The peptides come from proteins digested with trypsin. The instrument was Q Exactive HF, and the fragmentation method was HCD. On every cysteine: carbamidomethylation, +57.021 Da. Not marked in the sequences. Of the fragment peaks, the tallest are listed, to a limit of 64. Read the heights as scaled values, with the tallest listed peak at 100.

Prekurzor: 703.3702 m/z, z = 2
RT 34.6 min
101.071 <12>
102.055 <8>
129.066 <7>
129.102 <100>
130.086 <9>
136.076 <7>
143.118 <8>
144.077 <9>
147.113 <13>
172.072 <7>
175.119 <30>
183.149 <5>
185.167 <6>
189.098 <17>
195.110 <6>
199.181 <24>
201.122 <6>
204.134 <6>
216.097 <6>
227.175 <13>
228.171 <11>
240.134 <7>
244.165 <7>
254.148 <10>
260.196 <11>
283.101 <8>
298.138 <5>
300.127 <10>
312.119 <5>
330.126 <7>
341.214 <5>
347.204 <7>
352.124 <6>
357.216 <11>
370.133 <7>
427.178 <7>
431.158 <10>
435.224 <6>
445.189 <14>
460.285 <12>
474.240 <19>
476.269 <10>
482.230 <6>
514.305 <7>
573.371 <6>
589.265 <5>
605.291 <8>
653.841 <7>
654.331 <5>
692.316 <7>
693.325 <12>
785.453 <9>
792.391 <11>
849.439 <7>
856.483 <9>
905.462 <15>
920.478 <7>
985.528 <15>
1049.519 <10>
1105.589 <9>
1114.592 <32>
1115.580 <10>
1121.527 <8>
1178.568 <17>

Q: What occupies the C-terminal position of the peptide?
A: Residue: arginine (R).

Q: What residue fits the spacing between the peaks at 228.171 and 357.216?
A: The residue matching the gap of 129.045 is glutamate (E), residue mass 129.043.

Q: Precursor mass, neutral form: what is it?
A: With 1.00728 as the proton mass, (m/z − 1.00728) × 2 = 1404.726 Da.

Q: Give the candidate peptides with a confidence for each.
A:
* VKEEAM(+15.99)EILTAR [99%]

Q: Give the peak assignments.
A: E immonium 102.055 | y1 175.119 | b2 228.171 | y3 347.204 | b3 357.216 | y4 460.285 | y5 573.371 | y11^2 653.841 | y7-CH4SO 785.453 | y7 849.439 | y8-CH4SO 856.483 | y8 920.478 | y9-CH4SO 985.528 | y9 1049.519 | y10 1178.568

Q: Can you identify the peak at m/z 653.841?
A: m/z 653.841 is identified as y11^2, representing the last 11 residues (KEEAMEILTAR), charge 2+.

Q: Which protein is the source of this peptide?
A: SPATS2-like protein (SPATS2L, Q9NUQ6), residues 278 to 289.

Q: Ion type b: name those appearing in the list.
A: b2 and b3.

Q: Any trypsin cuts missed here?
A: Missed sites: 1, after K2.